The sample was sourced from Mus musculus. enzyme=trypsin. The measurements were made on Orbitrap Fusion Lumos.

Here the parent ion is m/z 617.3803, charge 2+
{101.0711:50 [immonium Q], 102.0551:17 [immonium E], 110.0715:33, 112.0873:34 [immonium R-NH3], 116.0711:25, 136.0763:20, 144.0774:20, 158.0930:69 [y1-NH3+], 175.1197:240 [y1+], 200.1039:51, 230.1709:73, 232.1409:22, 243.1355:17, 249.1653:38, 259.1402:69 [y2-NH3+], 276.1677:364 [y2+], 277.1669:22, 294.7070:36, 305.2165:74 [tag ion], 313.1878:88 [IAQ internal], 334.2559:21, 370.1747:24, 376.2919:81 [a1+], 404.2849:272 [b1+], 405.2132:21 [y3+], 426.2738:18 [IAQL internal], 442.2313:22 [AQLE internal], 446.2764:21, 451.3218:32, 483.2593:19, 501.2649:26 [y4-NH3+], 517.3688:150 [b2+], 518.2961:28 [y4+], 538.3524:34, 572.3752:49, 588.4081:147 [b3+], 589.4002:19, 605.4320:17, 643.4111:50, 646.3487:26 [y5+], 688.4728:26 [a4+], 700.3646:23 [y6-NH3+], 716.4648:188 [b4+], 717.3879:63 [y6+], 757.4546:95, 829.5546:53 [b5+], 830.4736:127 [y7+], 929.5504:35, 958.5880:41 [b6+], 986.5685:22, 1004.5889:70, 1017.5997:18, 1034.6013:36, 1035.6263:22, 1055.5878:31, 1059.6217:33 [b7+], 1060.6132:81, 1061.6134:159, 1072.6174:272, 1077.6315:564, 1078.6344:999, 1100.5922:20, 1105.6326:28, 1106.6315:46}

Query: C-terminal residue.
Arginine [R].

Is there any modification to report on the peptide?
Yes, the following: a TMTpro tag on the N-terminus.

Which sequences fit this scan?
(tmtpro)-VIAQLETR
Posterior probability: 99%

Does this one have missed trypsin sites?
No missed cleavages.

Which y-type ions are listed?
y1, y2, y3, y4, y5, y6 and y7.

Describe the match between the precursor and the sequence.
Against the calculated m/z of 617.3779, the error is +3.8 ppm.

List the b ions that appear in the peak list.
b1, b2, b3, b4, b5, b6 and b7.